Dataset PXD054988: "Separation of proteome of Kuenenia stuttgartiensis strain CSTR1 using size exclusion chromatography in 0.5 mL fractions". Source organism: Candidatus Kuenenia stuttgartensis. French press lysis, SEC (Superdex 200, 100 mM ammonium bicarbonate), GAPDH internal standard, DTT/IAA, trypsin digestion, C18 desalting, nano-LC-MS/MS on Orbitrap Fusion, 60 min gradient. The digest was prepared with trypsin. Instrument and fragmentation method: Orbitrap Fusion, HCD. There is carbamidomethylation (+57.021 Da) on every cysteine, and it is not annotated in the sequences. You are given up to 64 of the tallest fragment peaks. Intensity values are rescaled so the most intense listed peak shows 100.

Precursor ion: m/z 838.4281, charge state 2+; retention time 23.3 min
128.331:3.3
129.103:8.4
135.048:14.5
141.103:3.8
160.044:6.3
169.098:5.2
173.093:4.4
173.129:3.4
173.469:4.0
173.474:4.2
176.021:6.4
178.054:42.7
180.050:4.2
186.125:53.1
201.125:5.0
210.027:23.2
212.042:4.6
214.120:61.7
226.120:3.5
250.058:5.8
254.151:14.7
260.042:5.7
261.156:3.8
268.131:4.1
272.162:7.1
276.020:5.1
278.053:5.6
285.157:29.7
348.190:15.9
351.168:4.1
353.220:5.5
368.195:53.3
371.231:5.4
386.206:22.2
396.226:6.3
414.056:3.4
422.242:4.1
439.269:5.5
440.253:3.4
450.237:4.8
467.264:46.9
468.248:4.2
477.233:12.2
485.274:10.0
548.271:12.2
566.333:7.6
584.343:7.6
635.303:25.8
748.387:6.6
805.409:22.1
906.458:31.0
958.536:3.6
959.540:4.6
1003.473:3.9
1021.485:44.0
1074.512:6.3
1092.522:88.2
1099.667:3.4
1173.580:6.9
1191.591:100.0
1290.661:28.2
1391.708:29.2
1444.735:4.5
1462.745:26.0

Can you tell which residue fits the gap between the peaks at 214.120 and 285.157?
The gap equals 71.037 and corresponds to alanine (A), which has a residue mass of 71.037.

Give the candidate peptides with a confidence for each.
NVATVVADTGLSAESNK
Posterior probability: 99%

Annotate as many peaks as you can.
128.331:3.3 [none]
129.103:8.4 [y1-H2O]
135.048:14.5 [none]
141.103:3.8 [none]
160.044:6.3 [none]
169.098:5.2 [none]
173.093:4.4 [internal AT]
173.129:3.4 [internal TV-CO]
173.469:4.0 [none]
173.474:4.2 [none]
176.021:6.4 [none]
178.054:42.7 [none]
180.050:4.2 [none]
186.125:53.1 [a2]
201.125:5.0 [internal TV]
210.027:23.2 [none]
212.042:4.6 [none]
214.120:61.7 [b2]
226.120:3.5 [none]
250.058:5.8 [none]
254.151:14.7 [internal VAT-H2O]
260.042:5.7 [none]
261.156:3.8 [y2]
268.131:4.1 [b3-NH3]
272.162:7.1 [internal VAT]
276.020:5.1 [none]
278.053:5.6 [none]
285.157:29.7 [b3]
348.190:15.9 [y3]
351.168:4.1 [none]
353.220:5.5 [none]
368.195:53.3 [b4-H2O]
371.231:5.4 [internal VATV]
386.206:22.2 [b4]
396.226:6.3 [none]
414.056:3.4 [none]
422.242:4.1 [none]
439.269:5.5 [none]
440.253:3.4 [none]
450.237:4.8 [none]
467.264:46.9 [b5-H2O]
468.248:4.2 [b5-NH3]
477.233:12.2 [y4]
485.274:10.0 [b5]
548.271:12.2 [y5]
566.333:7.6 [b6-H2O]
584.343:7.6 [b6]
635.303:25.8 [y6]
748.387:6.6 [y7]
805.409:22.1 [y8]
906.458:31.0 [y9]
958.536:3.6 [none]
959.540:4.6 [none]
1003.473:3.9 [y10-H2O]
1021.485:44.0 [y10]
1074.512:6.3 [y11-H2O]
1092.522:88.2 [y11]
1099.667:3.4 [none]
1173.580:6.9 [y12-H2O]
1191.591:100.0 [y12]
1290.661:28.2 [y13]
1391.708:29.2 [y14]
1444.735:4.5 [y15-H2O]
1462.745:26.0 [y15]